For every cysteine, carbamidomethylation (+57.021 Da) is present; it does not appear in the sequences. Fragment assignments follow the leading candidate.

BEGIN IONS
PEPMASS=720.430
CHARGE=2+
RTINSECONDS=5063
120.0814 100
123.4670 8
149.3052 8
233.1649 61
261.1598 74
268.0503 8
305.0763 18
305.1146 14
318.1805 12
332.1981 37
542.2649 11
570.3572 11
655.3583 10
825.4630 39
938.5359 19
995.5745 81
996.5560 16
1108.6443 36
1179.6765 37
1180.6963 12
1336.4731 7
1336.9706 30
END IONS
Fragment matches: y4 542.2649; y5 +L 655.3583; y7 +GL 825.4630; y8 +L 938.5359; y9 +G 995.5745; y10 +L 1108.6443; y11 +A 1179.6765; b2 +FL 261.1598; b3 +A 332.1981; a2 233.1649; imm. F 120.0814
Putative IDs:
1) FLALGLGLLYFGR (0.99)
Explained intensity: 78% | Bonds covered: 7 of 12 | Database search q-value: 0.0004 | Protein: 26S proteasome regulatory subunit RPN1 (SMACR_04798, A0A8S9A7L0) | Residues: 566-578 | Taxon: Sordaria macrospora | Measured neutral mass: 1438.845 Da | Stretches of unproven order: F1-L2, G7-L8, Y10-R13

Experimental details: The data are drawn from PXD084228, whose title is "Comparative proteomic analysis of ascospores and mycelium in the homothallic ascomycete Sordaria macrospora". Organism: Sordaria macrospora. Conditions of this sample: genotype: wild type; medium: SWG medium. The digest was prepared with trypsin. Fragment spectra were generated by HCD and measured on Q Exactive HF.